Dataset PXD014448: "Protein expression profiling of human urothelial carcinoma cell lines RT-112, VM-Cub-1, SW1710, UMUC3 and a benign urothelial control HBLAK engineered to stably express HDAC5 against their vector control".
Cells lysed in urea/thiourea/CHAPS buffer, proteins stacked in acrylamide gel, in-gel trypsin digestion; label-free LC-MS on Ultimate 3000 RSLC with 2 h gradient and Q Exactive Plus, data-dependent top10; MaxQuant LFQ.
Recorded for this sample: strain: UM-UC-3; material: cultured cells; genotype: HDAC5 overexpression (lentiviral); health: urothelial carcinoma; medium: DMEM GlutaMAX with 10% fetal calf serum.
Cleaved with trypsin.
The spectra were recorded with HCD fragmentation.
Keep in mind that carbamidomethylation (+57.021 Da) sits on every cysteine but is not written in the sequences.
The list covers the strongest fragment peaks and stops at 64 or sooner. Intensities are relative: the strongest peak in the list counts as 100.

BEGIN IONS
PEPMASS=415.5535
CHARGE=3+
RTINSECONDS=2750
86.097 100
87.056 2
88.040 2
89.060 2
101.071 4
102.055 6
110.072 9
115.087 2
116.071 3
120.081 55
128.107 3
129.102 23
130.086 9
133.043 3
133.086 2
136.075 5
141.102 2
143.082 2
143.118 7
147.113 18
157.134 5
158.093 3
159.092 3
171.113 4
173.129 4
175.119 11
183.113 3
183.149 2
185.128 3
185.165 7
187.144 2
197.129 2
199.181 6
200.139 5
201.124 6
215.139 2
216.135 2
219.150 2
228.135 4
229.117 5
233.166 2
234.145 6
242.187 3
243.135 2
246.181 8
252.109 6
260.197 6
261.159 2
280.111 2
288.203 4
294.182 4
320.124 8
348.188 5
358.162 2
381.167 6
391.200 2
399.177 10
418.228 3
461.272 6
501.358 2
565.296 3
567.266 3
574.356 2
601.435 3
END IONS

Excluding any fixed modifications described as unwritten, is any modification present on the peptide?
No.

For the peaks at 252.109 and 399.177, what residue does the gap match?
The match is phenylalanine (F): gap 147.068, residue mass 147.068.

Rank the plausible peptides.
HNFPALFGDVK
Certainty: 0.99
Lower-ranked matches: none found

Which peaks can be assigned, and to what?
147.113 y1+ | 246.181 y2+ | 418.228 y4+ | 565.296 y5+ | 252.109 b2+ | 399.177 b3+ | 567.266 b5+ | 129.102 y1-H2O+ | 130.086 y1-NH3+ | 381.167 b3-H2O+ | 157.134 int AL-CO | 185.128 int AL | 233.166 int LF-CO | 261.159 int LF | 320.124 int FGD | 86.097 imm. L/I | 87.056 imm. N | 88.040 imm. D | 110.072 imm. H | 120.081 imm. F

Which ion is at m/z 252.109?
For m/z 252.109, the assignment is b2+: the first 2 residues (HN), charge 1+.

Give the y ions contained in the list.
y1, y2, y4 and y5.